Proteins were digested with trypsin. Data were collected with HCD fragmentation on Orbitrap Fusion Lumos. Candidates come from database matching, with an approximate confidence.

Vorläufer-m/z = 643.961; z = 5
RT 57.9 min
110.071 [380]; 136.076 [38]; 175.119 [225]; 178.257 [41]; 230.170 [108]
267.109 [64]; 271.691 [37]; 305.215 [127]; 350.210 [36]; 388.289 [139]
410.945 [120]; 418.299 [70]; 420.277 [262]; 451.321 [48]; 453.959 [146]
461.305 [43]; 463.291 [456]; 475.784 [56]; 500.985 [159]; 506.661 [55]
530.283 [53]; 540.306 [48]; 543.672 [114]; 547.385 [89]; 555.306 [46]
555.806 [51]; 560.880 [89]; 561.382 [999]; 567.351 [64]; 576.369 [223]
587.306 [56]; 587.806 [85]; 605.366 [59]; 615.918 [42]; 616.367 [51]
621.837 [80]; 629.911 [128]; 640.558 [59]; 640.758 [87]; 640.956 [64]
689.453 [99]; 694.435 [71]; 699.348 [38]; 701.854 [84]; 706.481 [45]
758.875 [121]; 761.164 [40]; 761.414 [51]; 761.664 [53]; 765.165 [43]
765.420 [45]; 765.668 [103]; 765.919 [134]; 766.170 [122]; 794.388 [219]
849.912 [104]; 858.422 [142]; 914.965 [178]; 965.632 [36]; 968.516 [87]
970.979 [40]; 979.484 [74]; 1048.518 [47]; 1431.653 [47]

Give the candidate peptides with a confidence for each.
[+304.2071]-LTGIK[+304.2071]HELQANC[+57.0215]YEEVK[+304.2071]DR, 0.99

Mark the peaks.
  110.071 H immonium
  136.076 Y immonium
  175.119 y1+
  267.109 HE internal
  305.215 intact tag
  418.299 b1+
  420.277 b6+++
  463.291 b7+++
  475.784 y5++
  500.985 b8+++
  540.306 y6++
  543.672 b9+++
  561.382 b5++
  567.351 b10+++
  576.369 b3+
  605.366 b11+++
  621.837 y7++
  629.911 b6++
  640.558 precursor-NH3^5
  640.758 precursor-NH3^5 isotope
  640.956 precursor-NH3^5 2nd isotope
  689.453 b4+
  694.435 b7++
  701.854 y8++
  758.875 y9++
  794.388 y10++
  849.912 y11-NH3++
  858.422 y11++
  914.965 y12++
  970.979 y13-NH3++
  979.484 y13++

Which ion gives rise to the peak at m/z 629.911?
The ion at m/z 629.911 is b6++, corresponding to the first 6 residues (LTGIKH), charge 2+.

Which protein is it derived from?
Cofilin-1 (Cfl1, P18760), residues 128 to 146.